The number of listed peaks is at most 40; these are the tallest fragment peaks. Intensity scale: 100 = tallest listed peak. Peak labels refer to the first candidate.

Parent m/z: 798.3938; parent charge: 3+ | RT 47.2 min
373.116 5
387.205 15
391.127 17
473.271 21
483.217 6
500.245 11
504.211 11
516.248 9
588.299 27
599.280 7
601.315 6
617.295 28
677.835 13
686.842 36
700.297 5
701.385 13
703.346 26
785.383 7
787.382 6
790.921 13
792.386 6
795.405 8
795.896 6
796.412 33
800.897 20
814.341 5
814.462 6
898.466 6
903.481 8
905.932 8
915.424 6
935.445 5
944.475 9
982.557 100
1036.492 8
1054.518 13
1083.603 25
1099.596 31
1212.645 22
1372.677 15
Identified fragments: {"700.297": "y_5", "814.341": "y_6", "905.932": "y_15 2+", "1054.518": "y_18 2+", "703.346": "y_18 3+"}
Sequences that fit:
* VGEPSIINVNTVENINPHMC[+57.0215]R | strong
Mods: carbamidomethylation on C20; Elemental formula: C100H165N31O33S2; Mass error: -1.3 ppm; From protein: DNA-directed RNA polymerase III subunit 2 (NRPC2, F4KD38); Location: 88-108; Species: Arabidopsis thaliana; Order not shown by the fragments: V1-E3, P4-I6, I7-I15, P17-R21

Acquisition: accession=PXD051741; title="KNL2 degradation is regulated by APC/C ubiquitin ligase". Sample from Arabidopsis thaliana. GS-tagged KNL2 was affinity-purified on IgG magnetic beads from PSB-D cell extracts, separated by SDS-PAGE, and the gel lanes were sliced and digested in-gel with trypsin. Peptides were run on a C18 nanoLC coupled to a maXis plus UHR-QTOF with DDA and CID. Sample details: extract: IgG bead affinity purification, in-gel tryptic digest. Proteins were subjected to digestion with trypsin. Instrument = maXis.